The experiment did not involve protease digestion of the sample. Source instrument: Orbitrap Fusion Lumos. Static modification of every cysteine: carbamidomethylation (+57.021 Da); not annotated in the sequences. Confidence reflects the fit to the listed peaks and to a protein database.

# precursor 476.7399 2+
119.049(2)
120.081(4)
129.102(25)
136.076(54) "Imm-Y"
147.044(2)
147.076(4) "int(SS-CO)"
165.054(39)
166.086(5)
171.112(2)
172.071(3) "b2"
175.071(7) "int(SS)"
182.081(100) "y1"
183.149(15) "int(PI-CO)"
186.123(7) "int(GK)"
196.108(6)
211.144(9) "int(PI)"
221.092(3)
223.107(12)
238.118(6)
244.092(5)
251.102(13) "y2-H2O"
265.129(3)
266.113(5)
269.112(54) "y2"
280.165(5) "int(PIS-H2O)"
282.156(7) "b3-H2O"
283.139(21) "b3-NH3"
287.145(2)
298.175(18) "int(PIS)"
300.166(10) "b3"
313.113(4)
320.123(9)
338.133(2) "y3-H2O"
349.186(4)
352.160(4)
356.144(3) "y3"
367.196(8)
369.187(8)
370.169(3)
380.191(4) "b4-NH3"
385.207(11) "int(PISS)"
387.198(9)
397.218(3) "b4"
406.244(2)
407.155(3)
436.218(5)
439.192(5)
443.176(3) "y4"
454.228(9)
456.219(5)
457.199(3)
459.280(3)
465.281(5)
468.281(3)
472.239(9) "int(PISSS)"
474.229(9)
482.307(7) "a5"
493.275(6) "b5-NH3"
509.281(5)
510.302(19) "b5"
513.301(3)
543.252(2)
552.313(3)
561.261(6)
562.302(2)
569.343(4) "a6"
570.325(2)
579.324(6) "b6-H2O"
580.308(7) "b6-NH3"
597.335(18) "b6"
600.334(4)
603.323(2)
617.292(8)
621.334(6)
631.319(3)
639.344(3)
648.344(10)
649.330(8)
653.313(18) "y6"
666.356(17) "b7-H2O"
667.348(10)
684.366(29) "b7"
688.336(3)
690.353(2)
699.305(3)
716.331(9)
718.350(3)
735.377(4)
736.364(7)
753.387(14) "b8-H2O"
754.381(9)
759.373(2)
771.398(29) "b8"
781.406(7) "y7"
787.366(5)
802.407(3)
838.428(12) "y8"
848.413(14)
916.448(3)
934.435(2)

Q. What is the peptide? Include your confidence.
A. NGKPISSSY 0.99

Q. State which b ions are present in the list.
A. b2, b3, b4, b5, b6, b7 and b8.

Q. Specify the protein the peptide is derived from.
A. ATP-dependent 6-phosphofructokinase, liver type (PFKL, P17858, Homo sapiens), residues 270 to 278.

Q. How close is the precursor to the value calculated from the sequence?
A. Against the calculated m/z of 476.7404, the error is -1.0 ppm.